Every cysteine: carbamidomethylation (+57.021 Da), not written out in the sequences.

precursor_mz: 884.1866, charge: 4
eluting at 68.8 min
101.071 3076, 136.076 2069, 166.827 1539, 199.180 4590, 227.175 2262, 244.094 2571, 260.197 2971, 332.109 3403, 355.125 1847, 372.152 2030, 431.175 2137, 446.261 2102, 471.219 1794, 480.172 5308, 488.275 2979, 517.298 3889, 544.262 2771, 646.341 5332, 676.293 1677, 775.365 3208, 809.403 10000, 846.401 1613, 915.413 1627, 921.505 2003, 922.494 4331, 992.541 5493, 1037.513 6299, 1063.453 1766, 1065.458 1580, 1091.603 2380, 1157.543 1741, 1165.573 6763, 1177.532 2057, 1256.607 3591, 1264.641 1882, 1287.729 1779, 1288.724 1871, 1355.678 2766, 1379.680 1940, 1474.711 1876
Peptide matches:
1) LLQGTREEDDVVSEDLVQQDVQDLYEAGELK	90%
Modified residues: none | Molecular formula: C150H241N39O59 | Monoisotopic mass: 3532.7057 Da | Precursor mass error: +3.3 ppm | Bond coverage: 14 of 30 | Protein's organism: Homo sapiens
Peak identities:
m/z 809.40: y7+
m/z 1165.57: y10+
m/z 1037.51: y9+
m/z 646.34: y6+
m/z 199.18: a2+
m/z 922.49: y8+
m/z 517.30: y5+
m/z 1256.61: b11+
m/z 332.11: internal SED
m/z 101.07: imm. Q
m/z 260.20: y2+
m/z 1355.68: b12+
m/z 244.09: internal QD
m/z 227.18: b2+
m/z 431.18: internal VSED
m/z 446.26: y4+
m/z 136.08: imm. Y
m/z 372.15: internal QQD
m/z 1379.68: y12+
m/z 1264.64: y11+
m/z 471.22: internal VQQD
m/z 1157.54: b10+

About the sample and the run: The sample was obtained from Homo sapiens. Conditions of this sample: clinical group: histologically normal; time: adult; material: monocytes; extract: basic reversed-phase peptide fractionation; method: basic reversed-phase fractionation, LTQ Orbitrap Velos; fraction: 18. Method used for fragmentation: HCD.